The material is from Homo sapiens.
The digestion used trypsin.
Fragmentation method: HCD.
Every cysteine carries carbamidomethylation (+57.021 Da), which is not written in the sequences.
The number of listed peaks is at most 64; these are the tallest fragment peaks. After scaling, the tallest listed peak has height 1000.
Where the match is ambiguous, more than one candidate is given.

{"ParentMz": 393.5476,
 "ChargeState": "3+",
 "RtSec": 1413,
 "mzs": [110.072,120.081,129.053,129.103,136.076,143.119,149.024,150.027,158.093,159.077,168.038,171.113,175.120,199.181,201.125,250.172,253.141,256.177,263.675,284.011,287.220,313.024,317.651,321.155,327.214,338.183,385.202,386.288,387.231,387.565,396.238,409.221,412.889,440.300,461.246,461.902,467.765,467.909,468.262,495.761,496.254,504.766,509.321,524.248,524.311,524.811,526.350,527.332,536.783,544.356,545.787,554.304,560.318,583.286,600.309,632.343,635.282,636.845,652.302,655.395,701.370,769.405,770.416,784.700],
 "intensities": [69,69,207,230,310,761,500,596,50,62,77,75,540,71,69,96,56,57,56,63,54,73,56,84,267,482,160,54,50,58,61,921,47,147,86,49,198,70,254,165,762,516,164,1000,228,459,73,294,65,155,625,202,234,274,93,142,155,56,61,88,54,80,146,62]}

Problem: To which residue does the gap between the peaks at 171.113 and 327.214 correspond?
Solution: That is a gap of 156.101, so it matches arginine (R) (residue mass 156.101).

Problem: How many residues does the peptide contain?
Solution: Peptide length = 9 residues.

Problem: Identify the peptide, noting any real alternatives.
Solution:
#1 (+42.01)-KRLSQDAYR, probability 99%

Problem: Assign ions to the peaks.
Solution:
y1	175.120
y2	338.183
y3	409.221
y4	524.248
y5	652.302
y8++	504.766
b1	171.113
b2	327.214
b3	440.300
b4	527.332
b5	655.395
b6	770.416
y1-NH3	158.093
y2-NH3	321.155
y5-NH3	635.282
y5-H2O++	317.651
y8-H2O++	495.761
y8-NH3++	496.254
b4-H2O	509.321
a1	143.119
int. LS	201.125
imm Y	136.076

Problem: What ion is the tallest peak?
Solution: m/z 524.248 is y4: the last 4 residues (DAYR), charge 1+.

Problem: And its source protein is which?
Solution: Putative neutrophil cytosol factor 1B (NCF1B, A6NI72), residues 318 to 326; it is shared, with other genes numbering 2.

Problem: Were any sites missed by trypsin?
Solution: Total missed: 2 (after K1 and R2).